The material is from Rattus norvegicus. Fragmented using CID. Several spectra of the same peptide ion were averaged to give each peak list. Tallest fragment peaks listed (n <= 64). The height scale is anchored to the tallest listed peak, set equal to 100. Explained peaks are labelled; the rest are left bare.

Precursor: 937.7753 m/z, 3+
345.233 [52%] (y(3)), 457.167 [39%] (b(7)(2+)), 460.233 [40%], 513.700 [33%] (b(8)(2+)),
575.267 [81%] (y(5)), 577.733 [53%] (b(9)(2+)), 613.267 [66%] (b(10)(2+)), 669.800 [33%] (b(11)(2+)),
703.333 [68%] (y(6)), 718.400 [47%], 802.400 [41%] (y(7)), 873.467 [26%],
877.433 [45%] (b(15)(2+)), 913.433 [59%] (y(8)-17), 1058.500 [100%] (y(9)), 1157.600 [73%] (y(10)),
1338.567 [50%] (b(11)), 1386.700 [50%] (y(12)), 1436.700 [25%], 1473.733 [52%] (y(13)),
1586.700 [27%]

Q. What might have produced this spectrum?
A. HC[Carbamidomethyl]AYEHDIQALSTQVQQVQDDGLR
How sure: 99%

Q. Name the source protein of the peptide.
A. Spectrin beta chain, non-erythrocytic 2 (Sptbn2, Q9QWN8), residues 1842 to 1865.